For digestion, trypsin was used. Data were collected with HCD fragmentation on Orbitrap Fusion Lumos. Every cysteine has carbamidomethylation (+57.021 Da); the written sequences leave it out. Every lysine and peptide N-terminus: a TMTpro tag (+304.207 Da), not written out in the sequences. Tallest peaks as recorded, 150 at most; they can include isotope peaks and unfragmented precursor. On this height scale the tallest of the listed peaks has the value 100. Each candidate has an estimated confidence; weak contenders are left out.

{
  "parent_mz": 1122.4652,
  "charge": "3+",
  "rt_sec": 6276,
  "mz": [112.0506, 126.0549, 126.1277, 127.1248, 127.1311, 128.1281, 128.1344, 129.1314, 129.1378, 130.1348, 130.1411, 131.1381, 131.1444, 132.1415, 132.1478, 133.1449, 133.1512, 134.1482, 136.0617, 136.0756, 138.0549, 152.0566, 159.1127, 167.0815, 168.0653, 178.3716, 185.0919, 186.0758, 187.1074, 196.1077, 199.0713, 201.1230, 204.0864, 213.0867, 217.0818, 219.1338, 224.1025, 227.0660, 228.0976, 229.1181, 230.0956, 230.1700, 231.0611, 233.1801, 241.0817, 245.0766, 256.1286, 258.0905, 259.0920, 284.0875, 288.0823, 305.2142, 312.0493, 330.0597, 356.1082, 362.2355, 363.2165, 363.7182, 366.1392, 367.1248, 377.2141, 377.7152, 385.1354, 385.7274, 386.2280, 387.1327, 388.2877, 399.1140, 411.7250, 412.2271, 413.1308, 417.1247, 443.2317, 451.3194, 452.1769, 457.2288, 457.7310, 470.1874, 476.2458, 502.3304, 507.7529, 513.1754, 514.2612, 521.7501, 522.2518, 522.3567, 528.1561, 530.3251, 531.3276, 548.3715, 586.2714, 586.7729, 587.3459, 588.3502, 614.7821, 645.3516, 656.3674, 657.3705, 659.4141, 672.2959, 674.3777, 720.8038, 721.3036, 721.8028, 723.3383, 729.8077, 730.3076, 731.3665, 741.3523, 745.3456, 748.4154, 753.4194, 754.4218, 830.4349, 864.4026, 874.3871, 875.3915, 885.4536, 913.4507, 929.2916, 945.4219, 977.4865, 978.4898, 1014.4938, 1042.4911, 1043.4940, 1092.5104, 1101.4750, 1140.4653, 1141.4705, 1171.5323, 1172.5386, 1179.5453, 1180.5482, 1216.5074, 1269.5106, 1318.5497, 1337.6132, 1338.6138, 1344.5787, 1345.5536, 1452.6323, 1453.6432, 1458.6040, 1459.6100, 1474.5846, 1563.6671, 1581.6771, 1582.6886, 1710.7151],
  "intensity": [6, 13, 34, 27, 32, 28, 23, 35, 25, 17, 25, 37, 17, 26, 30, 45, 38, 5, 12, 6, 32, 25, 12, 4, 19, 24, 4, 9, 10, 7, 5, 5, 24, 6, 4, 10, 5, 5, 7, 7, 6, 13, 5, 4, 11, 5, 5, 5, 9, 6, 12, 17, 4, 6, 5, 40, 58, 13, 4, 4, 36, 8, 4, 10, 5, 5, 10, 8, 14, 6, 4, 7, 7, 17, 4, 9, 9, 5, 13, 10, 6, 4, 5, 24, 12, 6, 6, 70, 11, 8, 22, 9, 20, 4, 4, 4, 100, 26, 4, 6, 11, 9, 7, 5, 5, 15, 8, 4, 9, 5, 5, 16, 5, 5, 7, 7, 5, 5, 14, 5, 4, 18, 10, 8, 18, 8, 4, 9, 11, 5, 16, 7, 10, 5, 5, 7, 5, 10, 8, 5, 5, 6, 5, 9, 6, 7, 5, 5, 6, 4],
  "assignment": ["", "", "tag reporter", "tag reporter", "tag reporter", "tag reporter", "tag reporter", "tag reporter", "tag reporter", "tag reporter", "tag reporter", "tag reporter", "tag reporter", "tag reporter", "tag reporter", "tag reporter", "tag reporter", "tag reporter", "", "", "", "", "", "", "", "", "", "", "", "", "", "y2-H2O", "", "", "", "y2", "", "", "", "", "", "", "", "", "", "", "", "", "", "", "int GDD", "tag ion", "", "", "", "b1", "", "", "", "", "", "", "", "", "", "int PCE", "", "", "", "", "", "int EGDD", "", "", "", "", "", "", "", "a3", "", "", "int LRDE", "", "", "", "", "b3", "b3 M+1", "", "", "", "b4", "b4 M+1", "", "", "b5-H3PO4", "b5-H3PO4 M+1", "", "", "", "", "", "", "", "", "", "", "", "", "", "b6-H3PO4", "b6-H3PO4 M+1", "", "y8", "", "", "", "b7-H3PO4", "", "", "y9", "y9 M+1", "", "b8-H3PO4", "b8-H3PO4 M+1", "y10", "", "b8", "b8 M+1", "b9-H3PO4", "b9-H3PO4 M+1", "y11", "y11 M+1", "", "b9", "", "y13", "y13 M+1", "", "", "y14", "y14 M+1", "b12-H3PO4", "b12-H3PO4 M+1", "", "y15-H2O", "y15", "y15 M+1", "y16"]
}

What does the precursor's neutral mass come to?
A neutral mass of 3364.374 Da follows from (m/z − 1.00728) × 3.

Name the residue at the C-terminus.
That is threonine (T).

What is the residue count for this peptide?
Length: 29 residues.

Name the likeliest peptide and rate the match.
#1 GPAGS(+79.97)PCEEGDDVEEDGTSDLRDEASSVT (confidence 0.99)